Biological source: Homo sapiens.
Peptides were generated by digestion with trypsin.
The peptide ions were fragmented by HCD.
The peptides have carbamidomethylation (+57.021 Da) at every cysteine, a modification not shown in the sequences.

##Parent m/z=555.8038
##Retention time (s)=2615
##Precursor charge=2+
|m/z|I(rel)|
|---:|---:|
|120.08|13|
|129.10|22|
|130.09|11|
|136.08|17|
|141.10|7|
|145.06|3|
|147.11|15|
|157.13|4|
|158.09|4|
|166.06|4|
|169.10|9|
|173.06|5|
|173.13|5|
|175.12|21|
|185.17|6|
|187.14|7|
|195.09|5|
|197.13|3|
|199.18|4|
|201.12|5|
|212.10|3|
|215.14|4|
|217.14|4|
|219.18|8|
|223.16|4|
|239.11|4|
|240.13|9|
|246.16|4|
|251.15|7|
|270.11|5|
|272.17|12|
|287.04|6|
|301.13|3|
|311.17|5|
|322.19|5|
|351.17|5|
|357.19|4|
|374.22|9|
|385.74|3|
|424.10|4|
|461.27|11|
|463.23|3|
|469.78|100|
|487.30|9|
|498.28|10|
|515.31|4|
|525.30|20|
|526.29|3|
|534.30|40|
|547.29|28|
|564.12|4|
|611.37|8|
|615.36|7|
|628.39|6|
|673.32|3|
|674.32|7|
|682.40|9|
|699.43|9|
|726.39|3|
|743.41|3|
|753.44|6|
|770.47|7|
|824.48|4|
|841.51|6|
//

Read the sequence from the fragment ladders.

With a charge of 2+, the precursor at m/z 555.8038 amounts to 1109.593 Da as a neutral molecule.

With water plus a proton (19.018) as the starting point, the y ladder from the C-terminus reads:
y1 175.12: +156.10 = R
y2 272.17: +97.05 = P
y4 515.31: +243.14 = a gap (could be D + K, or R + S, in either order)
y5 628.39: +113.08 = L/I
y6 699.43: +71.04 = A
y7 770.47: +71.04 = A
y8 841.51: +71.04 = A
Gap between the last y ion and the whole peptide (MH+): 269.09 = unidentified residues

From the N-terminus, the b series, with one proton (1.007) as its origin:
b? 173.06: +172.05 = a gap (could be D + G, in either order)
b? 270.11: +97.05 = P

So far the sequence reads [172.05]PAAAL[243.14]PR, with masses in place of the unread parts. L is written for L/I.

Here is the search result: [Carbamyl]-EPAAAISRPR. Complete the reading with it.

172.05 Da is [Carbamyl]-E, whose residues add up to 172.048.
243.14 Da is SR, whose residues add up to 243.133.
Total: 1109.594 Da calculated, 1109.593 Da from the precursor.

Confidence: firm
Interpreted peaks:
469.78: y(9)++
547.29: precursor-NH3++
175.12: y(1)
272.17: y(2)
461.27: y(9)-NH3++
498.28: y(4)-NH3
699.43: y(6)
240.13: internal PAA
682.40: y(6)-NH3
169.10: internal PA
611.37: y(5)-NH3
141.10: internal PA-CO
770.47: y(7)
753.44: y(7)-NH3
841.51: y(8)
628.39: y(5)
311.17: internal PAAA
270.11: b(2)
173.06: b(1)
173.13: internal IS-CO
201.12: internal IS
515.31: y(4)
824.48: y(8)-NH3
158.09: y(1)-NH3
385.74: y(7)++
145.06: a(1)